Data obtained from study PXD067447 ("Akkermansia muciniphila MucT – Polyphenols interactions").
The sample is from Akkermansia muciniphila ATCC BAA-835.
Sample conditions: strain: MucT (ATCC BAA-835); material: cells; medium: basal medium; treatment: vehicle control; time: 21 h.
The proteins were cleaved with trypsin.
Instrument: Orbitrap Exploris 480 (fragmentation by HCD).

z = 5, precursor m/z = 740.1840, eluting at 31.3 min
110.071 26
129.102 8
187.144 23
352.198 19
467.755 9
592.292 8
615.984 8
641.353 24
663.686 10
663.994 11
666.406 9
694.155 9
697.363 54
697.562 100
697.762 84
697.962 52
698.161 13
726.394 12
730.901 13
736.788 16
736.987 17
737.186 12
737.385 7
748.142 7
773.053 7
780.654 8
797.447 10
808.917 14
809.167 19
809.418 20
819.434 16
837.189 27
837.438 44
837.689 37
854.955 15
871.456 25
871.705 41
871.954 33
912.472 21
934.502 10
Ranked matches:
- TLHLDEGGFRLVINNGHDAGEAVPHLHMHLLAGR [good, 90%]
Mass error: -0.5 ppm
Intensity explained: 28%
Cleavages seen: 10 of 33
Source protein: Histidine triad (HIT) protein (Amuc_0268, B2UMG2)
Labelled peaks:
imm. H: 110.071
a2: 187.144
b3: 352.198
y8++: 467.755
y11++: 641.353
y6: 666.406
b13++: 726.394
p-NH3^5: 736.788
p-NH3^5 iso1: 736.987
p-NH3^5 iso2: 737.186
p-NH3^5 iso3: 737.385
b22+++: 773.053
y7: 797.447
y15++: 819.434
y16++: 854.955
y17++: 912.472
y8: 934.502